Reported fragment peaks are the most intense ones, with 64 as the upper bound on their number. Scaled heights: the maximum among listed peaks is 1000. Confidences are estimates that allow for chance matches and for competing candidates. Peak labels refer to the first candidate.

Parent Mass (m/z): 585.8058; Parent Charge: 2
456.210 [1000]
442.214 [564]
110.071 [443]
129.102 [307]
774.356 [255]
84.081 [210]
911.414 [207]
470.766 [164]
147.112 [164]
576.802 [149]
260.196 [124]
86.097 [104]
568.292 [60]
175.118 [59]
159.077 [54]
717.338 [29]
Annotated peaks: 147.112 = y1, 260.196 = y2, 717.338 = b7, 774.356 = b8, 911.414 = b9, 456.210 = b9++, 129.102 = y1-H2O, 576.802 = prec-H2O++, 84.081 = imm K-NH3, 86.097 = imm L/I, 110.071 = imm H
First choice: RTAMAGEGHIK
P(correct): 0.90
Other contenders: n/a
Mods: none; Calculated mass: 1169.5975 Da; Explained intensity: 77%; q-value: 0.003; Neutral mass: 1169.597 Da; Order not shown by the fragments: R1-E7

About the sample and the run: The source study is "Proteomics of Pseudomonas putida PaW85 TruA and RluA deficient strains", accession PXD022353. The sample analysed here came from Pseudomonas putida KT2440. Recorded for this sample: strain: PaW85 (KT2440 isogenic); material: whole cells; genotype: truA deletion; medium: M9 glucose + casamino acids; time: mid-log phase. Digested with trypsin. Spectra were acquired on LTQ Orbitrap XL.